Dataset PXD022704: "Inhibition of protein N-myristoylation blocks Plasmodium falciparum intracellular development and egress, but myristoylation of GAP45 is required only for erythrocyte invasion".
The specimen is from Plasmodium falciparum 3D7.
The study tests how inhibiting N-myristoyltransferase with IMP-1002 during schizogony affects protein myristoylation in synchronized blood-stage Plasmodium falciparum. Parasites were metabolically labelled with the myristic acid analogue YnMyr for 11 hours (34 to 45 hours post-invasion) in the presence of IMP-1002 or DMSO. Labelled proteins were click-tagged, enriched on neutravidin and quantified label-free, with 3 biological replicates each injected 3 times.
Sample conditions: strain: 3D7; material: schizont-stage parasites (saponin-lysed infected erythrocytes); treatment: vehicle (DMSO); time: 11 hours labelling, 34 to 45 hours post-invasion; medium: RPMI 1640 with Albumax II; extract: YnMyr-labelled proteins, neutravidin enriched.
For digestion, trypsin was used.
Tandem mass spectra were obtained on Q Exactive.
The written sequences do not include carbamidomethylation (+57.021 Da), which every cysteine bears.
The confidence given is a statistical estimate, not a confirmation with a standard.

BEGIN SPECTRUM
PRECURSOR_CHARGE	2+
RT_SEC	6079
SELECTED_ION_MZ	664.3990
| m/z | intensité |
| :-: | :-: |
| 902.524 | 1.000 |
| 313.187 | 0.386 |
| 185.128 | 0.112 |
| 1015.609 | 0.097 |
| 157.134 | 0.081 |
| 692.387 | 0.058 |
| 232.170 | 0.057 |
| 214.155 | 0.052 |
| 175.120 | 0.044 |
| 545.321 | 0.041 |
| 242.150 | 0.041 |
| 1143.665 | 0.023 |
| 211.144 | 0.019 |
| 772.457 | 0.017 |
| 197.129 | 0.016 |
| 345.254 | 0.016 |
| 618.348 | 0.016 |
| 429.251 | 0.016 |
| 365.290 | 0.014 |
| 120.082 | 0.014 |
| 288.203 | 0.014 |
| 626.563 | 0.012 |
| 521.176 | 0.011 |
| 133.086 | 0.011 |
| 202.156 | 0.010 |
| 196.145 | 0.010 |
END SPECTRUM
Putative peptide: ALQIPLFAWLR (confidence 0.99)
Formula: C66H102N16O13
Mass error: +1.7 ppm
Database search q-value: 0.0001
Neutral mass: 1326.783 Da
Annotation:
- imm F, 120.082
- a2, 157.134
- y1, 175.120
- b2, 185.128
- internal-IP, 211.144
- internal-LQ-CO, 214.155
- internal-LQ, 242.150
- y2, 288.203
- b3, 313.187
- internal-PLFA, 429.251
- y4, 545.321
- y5, 692.387
- y7, 902.524
- y8, 1015.609
- y9, 1143.665